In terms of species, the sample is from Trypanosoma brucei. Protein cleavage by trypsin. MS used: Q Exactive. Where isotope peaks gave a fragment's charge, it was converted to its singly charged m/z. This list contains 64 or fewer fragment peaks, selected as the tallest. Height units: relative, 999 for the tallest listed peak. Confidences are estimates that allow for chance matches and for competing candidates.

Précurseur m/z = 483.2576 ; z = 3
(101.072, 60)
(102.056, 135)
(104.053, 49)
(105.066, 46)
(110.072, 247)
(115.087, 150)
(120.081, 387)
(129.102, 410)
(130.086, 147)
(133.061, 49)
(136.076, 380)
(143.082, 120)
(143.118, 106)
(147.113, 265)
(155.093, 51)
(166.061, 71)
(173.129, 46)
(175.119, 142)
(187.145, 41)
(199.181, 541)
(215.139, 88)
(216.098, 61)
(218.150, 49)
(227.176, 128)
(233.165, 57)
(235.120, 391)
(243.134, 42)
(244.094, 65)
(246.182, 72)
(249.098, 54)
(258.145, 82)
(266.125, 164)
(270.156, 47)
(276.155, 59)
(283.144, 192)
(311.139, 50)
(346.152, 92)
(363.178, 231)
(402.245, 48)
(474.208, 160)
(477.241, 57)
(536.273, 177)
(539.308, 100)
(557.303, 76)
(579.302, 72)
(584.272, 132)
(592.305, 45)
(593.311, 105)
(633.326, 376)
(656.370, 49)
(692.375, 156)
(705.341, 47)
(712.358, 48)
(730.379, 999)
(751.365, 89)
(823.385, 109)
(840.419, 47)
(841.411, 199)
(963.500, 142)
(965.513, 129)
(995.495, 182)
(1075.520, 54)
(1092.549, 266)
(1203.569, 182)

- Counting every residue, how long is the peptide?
  Number of residues: 12.

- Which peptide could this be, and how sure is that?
  LLEPHQPPPYEK
Chance of being right: 99%
Could also be: none

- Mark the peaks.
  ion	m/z
y6	730.379
a2	199.181
y1-H2O	129.102
internal PH	235.120
immonium Y	136.076
y5	633.326
y9	1092.549
y1	147.113
immonium H	110.072
internal PHQ	363.178
y7-NH3	841.411
y8	995.495
y4	536.273
internal HQ	266.125
y1-NH3	130.086
immonium E	102.056
internal PPPYE	584.272
b2	227.176
internal LE-CO	215.139
y2-H2O	258.145
immonium Q	101.072
y2	276.155
y9-NH3	1075.520
y7-H2O	840.419
internal LE	243.134

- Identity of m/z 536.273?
  Assignment for m/z 536.273: y4, i.e. the last 4 residues (PYEK), charge 1+.